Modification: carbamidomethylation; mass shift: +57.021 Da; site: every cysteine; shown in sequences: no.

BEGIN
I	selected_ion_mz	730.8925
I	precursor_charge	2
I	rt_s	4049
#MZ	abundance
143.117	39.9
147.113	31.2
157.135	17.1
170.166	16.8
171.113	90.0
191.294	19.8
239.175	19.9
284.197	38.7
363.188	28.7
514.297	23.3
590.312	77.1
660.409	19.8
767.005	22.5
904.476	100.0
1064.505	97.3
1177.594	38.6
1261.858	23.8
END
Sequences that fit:
1. VAIICGSGLGGLTDK, 99%
Molecular formula: C62H109N17O21S | Mass error: -0.0 ppm | From protein: Purine nucleoside phosphorylase (PNP, P00491) | Organism: Homo sapiens | Cleavage: one end was not made by the enzyme | Order not shown by the fragments: V1-A2, G6-L9, G10-L12, T13-D14
Assigned peaks: y10 = 904.476 | y11 = 1064.505 | b2 = 171.113 | y6 = 590.312 | a2 = 143.117 | b3 = 284.197 | y12 = 1177.594 | y1 = 147.113 | y3 = 363.188

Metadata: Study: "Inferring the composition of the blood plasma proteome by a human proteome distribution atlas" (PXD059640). This one is from Homo sapiens. enzyme=trypsin. Instrument: Q Exactive; fragmentation: HCD.